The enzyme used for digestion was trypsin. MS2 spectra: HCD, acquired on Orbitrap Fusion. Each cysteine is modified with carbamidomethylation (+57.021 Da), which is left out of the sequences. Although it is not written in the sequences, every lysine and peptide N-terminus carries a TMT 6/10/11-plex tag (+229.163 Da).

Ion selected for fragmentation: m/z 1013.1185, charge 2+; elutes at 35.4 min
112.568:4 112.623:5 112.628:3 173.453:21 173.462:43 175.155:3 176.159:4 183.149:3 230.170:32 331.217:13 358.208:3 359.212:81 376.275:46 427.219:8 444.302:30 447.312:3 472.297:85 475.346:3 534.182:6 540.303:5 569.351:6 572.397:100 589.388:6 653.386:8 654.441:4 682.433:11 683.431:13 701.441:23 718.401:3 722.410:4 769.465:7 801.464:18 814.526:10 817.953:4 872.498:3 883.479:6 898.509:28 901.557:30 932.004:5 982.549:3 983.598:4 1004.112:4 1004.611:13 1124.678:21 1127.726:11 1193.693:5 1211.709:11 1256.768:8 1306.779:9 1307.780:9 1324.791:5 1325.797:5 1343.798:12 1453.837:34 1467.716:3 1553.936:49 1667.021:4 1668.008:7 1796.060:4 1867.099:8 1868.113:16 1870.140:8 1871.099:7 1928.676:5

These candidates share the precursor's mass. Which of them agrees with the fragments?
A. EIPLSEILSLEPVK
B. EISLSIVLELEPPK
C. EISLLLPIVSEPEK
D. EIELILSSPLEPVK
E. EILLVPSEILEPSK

Candidate A.

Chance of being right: 99%
Annotation:
whole tag: 230.170
a1+: 331.217
b1+: 359.212
y1+: 376.275
internal-PLSE: 427.219
a2+: 444.302
b2+: 472.297
y2+: 475.346
internal-PLSEI: 540.303
b3+: 569.351
y3+: 572.397
internal-PLSEIL: 653.386
a4+: 654.441
b4+: 682.433
y4-H2O+: 683.431
y4+: 701.441
b5+: 769.465
y5+: 814.526
b6+: 898.509
y6+: 901.557
p-H2O++: 1004.112
p-NH3++: 1004.611
b8+: 1124.678
y8+: 1127.726
b9-H2O+: 1193.693
b9+: 1211.709
y9+: 1256.768
b10-H2O+: 1306.779
b10-H2O+ iso1: 1307.780
b10+: 1324.791
y10-H2O+: 1325.797
y10+: 1343.798
b11+: 1453.837
y12+: 1553.936
y13+: 1667.021